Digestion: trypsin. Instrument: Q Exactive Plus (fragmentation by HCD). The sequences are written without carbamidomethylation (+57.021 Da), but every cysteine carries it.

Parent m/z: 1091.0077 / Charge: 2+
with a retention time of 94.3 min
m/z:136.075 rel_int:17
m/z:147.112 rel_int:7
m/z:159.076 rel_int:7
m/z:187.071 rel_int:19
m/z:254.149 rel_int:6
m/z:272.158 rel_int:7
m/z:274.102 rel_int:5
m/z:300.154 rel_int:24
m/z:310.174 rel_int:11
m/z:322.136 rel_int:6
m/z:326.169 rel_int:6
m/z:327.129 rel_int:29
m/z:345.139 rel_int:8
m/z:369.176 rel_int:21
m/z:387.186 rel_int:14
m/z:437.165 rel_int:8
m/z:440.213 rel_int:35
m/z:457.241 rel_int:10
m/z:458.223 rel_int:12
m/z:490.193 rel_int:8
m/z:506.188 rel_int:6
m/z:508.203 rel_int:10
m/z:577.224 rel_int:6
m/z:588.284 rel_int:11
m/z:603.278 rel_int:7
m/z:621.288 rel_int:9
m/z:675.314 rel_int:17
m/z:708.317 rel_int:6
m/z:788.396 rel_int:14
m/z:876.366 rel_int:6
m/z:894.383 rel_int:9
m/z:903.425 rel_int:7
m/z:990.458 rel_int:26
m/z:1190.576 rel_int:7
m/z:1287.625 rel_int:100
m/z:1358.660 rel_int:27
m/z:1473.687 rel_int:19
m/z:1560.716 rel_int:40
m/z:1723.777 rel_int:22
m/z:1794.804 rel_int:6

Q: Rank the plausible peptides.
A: DALSAYSDAPSISDLSMFYK - 99%

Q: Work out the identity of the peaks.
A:
y1	147.112
y2	310.174
y3	457.241
y4	588.284
y5	675.314
y6	788.396
y7	903.425
y8	990.458
y10	1190.576
y11	1287.625
y12	1358.660
y13	1473.687
y14	1560.716
y15	1723.777
y16	1794.804
b2	187.071
b3	300.154
b4	387.186
b5	458.223
b6	621.288
b7	708.317
b9	894.383
b4-H2O	369.176
b5-H2O	440.213
b6-H2O	603.278
b9-H2O	876.366
a2	159.076
a3	272.158
internal SDA	274.102
internal SAY	322.136
internal AYSD	437.165
imm Y	136.075